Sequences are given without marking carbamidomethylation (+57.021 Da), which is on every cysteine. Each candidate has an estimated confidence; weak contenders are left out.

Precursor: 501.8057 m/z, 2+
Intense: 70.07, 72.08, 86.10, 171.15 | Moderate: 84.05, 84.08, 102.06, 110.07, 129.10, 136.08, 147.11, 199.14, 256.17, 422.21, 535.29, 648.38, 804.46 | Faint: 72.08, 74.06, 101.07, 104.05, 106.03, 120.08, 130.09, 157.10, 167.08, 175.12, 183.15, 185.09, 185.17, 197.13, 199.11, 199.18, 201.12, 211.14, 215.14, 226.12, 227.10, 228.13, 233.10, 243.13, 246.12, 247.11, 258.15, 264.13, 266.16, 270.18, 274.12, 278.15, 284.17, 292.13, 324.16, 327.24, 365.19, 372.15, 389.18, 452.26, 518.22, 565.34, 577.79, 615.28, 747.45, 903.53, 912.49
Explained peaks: 147.11 y1 +K, 278.15 y2 +M, 365.19 y3 +S, 422.21 y4 +G, 535.29 y5 +L, 648.38 y6 +L, 804.46 y8 +GV, 903.53 y9 +V, 199.14 b2 +VV, 256.17 b3 +G, 129.10 y1-H2O, 130.09 y1-NH3, 171.15 a2, 157.10 internal VG, 258.15 internal LGS, 270.18 internal GVL, 389.18 internal LGSM, 72.08 immonium V, 84.08 immonium K-NH3, 86.10 immonium L/I, 104.05 immonium M
Proposed peptides:
#1 VVGVLLGSMK (firm)
Calculated mass: 1001.5943 Da
Bonds covered: 9 of 9
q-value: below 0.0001
Order not shown by the fragments: none

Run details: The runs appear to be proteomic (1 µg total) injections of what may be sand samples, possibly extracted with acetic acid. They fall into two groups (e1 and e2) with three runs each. Digest: trypsin. Peptide fragmentation: HCD.